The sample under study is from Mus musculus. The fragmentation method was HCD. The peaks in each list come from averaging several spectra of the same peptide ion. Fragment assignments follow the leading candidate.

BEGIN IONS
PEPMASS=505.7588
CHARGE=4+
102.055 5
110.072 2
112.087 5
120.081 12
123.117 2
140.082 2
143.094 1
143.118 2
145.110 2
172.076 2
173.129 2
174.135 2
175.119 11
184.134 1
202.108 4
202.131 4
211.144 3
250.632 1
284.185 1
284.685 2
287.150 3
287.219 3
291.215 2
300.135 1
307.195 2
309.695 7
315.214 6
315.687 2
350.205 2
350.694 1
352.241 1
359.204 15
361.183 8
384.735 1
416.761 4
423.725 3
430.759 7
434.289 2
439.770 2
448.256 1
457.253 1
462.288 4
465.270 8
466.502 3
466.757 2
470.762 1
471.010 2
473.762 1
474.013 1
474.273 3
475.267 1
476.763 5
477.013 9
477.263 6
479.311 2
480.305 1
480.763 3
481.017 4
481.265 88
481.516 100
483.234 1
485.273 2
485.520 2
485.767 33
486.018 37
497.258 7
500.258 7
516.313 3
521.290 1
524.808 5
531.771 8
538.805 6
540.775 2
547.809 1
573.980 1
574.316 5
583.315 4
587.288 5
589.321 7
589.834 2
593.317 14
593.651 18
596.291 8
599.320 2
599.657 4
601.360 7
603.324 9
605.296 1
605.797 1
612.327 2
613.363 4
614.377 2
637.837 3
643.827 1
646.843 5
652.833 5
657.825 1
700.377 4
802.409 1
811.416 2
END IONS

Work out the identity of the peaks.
[(102.055, "immonium E"), (112.087, "immonium R-NH3"), (120.081, "immonium F"), (145.110, "tag ion"), (174.135, "a1"), (175.119, "y1"), (202.131, "b1"), (250.632, "y4-NH3 2+"), (287.219, "a2"), (309.695, "b4 2+"), (315.214, "b2"), (315.687, "y5 2+"), (350.694, "y6-NH3 2+"), (359.204, "y6 2+"), (361.183, "y3"), (423.725, "y7 2+"), (430.759, "b6 2+"), (434.289, "a3"), (462.288, "b3"), (465.270, "b7-H3PO4 2+"), (481.265, "precursor-H3PO4 4+"), (481.516, "precursor-H3PO4 4+ 13C"), (497.258, "y8 2+"), (500.258, "y4-NH3"), (531.771, "y9-H3PO4 2+"), (538.805, "b8-H3PO4 2+"), (596.291, "y10-H3PO4 2+"), (601.360, "b4-NH3"), (603.324, "b9-H3PO4 2+"), (646.843, "b10-H3PO4 2+"), (652.833, "y11-H3PO4 2+"), (700.377, "y6-NH3")]

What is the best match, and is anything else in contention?
[iTRAQ4plex]-GLFRLES[Phospho]FESLRGER [0.99]

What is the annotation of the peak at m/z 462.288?
That peak, m/z 462.288, is b3: the first 3 residues (GLF), charge 1+.